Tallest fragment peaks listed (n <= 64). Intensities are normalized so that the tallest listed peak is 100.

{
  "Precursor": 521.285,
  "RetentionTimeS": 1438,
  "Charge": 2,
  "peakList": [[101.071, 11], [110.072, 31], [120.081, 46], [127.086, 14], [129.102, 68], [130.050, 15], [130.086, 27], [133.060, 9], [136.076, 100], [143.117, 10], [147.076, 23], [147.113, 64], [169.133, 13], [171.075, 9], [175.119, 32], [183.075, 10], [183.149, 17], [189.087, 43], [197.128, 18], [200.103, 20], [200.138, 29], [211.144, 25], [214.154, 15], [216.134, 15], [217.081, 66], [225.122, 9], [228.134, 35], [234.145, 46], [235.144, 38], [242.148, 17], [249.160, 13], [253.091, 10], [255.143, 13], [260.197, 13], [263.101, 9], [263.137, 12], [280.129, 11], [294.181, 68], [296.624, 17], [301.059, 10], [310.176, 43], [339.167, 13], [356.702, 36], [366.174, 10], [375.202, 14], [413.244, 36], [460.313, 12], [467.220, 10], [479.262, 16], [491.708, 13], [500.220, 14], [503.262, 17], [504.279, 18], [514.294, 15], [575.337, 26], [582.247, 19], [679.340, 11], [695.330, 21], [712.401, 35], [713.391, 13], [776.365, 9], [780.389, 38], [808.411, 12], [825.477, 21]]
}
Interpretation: SELHDLLSK
Assignment confidence: near certain
Mods: none; Formula: C45H76N12O16; Share of listed intensity explained: 41%; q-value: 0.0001; Precursor neutral mass: 1040.555 Da
Peak annotations: 110.072 Imm-H, 129.102 y1-H2O, 130.086 y1-NH3, 147.113 y1, 189.087 a2, 216.134 y2-H2O, 217.081 b2, 234.145 y2, 339.167 b6-H2O(2+), 356.702 y6(2+), 366.174 int LHD, 413.244 y7(2+), 460.313 y4, 467.220 b4, 479.262 int LHDL, 575.337 y5, 582.247 b5, 695.330 b6, 712.401 y6, 808.411 b7, 825.477 y7

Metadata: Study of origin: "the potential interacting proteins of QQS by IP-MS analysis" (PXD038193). Sample organism: Arabidopsis thaliana. Recorded for this sample: material: anthers; time: flower stage 12-15; genotype: QQS overexpression (35S:QQS-GFP); extract: anti-GFP immunoprecipitation. Proteins were subjected to digestion with trypsin. The instrument was LTQ, and the fragmentation method was HCD.